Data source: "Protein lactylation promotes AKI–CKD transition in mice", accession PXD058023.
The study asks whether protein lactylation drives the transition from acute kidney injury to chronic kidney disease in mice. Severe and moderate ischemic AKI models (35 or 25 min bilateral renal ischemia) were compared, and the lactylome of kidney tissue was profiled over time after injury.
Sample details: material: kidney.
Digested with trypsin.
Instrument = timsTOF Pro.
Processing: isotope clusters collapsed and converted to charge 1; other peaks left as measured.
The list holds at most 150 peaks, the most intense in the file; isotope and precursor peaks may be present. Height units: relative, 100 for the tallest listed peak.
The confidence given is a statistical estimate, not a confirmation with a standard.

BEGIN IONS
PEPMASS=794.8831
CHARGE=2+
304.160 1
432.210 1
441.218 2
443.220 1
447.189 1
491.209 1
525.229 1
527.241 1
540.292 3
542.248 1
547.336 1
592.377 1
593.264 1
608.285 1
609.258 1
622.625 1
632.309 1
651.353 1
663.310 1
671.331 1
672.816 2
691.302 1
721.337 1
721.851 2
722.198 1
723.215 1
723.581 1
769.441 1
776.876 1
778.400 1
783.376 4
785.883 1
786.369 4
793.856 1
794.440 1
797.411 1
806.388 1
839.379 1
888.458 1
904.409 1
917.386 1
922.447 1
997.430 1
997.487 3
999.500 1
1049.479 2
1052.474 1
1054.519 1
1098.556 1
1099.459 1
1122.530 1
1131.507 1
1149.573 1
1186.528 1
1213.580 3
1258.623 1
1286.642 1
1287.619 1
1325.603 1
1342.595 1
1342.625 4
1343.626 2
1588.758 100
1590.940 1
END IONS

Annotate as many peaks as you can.
304.160,y2+
441.218,y3+
540.292,y4+
783.376,y6+
997.487,y7+
1098.556,y8+
1213.580,y9+
1342.625,y10+
721.337,y11++
491.209,b4+
806.388,b6+
1049.479,b8+
1325.603,y10-NH3+
663.310,y10-NH3++
1131.507,b9-NH3+
778.400,a6+
785.883,prec-H2O++
786.369,prec-NH3++
1588.758,prec+
1343.626,y10+ isotope

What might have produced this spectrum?
FVEDTK(hib)NEVHER
Estimated probability: 85%

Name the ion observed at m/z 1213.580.
Identity of m/z 1213.580: y9+ - the last 9 residues (DTKNEVHER), charge 1+.

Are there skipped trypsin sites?
Zero missed sites.